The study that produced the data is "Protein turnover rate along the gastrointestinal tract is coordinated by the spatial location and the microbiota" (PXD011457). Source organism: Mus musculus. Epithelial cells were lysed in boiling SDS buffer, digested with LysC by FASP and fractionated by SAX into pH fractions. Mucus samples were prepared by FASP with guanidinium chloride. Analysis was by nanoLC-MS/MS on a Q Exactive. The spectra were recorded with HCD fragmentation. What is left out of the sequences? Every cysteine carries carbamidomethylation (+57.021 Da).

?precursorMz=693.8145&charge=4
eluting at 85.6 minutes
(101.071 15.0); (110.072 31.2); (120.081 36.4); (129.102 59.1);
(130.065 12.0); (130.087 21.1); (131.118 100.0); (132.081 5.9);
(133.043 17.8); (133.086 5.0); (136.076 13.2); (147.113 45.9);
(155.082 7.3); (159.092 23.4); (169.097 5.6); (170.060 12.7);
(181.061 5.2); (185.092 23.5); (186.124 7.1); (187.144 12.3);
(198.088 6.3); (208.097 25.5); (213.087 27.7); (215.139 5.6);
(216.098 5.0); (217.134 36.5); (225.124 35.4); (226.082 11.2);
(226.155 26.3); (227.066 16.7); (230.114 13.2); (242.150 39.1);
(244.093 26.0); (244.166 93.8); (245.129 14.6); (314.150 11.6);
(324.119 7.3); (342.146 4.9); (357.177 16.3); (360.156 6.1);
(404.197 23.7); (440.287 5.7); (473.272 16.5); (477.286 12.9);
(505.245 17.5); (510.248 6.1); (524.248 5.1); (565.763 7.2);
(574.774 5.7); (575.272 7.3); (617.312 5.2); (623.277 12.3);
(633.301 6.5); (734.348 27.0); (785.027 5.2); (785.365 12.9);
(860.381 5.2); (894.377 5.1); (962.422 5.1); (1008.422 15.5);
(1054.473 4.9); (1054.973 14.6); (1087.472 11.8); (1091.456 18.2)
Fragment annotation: y1 147.11, y2 244.17, y3 404.20, y4 505.25, y5 633.30, y6 734.35, y7 894.38, y8 1008.42, b2 242.15, b3 357.18, y1-H2O 129.10, y1-NH3 130.09, y2-H2O 226.16, y9-CH4SO 1091.46, b2-NH3 225.12, int DPF 360.16, imm(Q) 101.07, imm(H) 110.07, imm(F) 120.08, imm(C(cam)) 133.04, imm(Y) 136.08
Suggested sequence: LQDPFSVYRCHTIM(+15.99)NCTQTCPK
Certainty: high, 90%
Modified residues: oxidation on M14
Elemental formula: C116H182N34O37S4
Monoisotopic mass: 2771.2288 Da
Error: +0.0 ppm
Explained intensity: 50%
Cleavages seen: 10 of 21
Protein: Succinate dehydrogenase [ubiquinone] iron-sulfur subunit, mitochondrial (Sdhb, Q9CQA3)
Organism: Mus musculus